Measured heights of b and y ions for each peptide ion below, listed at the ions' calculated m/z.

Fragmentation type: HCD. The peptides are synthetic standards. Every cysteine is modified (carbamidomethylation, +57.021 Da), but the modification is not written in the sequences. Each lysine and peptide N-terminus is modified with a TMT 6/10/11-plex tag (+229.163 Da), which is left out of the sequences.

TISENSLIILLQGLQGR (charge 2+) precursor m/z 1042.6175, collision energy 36
175.119 13 y1
331.218 100 b1
444.302 50 b2
531.334 17 b3
658.363 17 y6
660.377 41 b4
771.447 23 y7
861.452 25 b6
884.531 19 y8
974.536 82 b7
997.615 50 y9
1087.620 75 b8
1110.699 49 y10
1200.704 70 b9
1223.783 19 y11
1310.815 16 y12
1313.788 20 b10
1424.858 42 y13
1553.901 24 y14
1640.933 57 y15
1754.017 58 y16

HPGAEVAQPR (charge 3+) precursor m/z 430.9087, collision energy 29
175.119 7 y1
184.118 5 b1(2+)
232.645 5 b2(2+)
261.155 50 b3(2+)
272.172 21 y2
285.672 2 y5(2+)
296.674 29 b4(2+)
361.195 58 b5(2+)
367.229 100 b1
400.230 13 y3
410.729 15 b6(2+)
446.248 3 b7(2+)
462.749 33 y9(2+)
471.267 69 y4
521.303 7 b3
570.336 42 y5
592.340 10 b4
699.378 31 y6
721.383 17 b5
770.416 22 y7
827.437 31 y8
924.490 2 y9

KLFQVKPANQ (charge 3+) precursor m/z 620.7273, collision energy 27
147.076 100 y1
261.119 5 y2
294.218 14 b1(2+)
350.760 15 b2(2+)
424.294 25 b3(2+)
429.209 48 y4
488.323 23 b4(2+)
537.857 14 b5(2+)
716.486 83 b6(2+)
800.531 75 b8(2+)
857.553 58 b9(2+)
1013.594 9 y7
1160.662 5 y8

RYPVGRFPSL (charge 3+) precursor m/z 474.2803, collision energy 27
132.102 62 y1
193.639 66 b1(2+)
219.134 7 y2
275.171 97 b2(2+)
316.187 48 y3
323.697 7 b3(2+)
373.232 21 b4(2+)
386.271 17 b1
401.742 7 b5(2+)
463.255 24 y4
479.793 41 b6(2+)
518.285 14 y9(2+)
553.327 14 b7(2+)
645.369 7 b9(2+)
676.378 100 y6
775.446 21 y7
872.499 66 y8
1035.562 7 y9

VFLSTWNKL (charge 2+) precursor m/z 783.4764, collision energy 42
329.239 100 b1
476.307 84 b2
489.360 30 y2
589.391 45 b3
603.403 34 y3
676.423 40 b4
717.929 4 b8(2+)
777.471 23 b5
789.482 25 y4
890.530 13 y5
963.550 4 b6
977.562 29 y6
1077.593 9 b7
1090.646 12 y7
1237.714 19 y8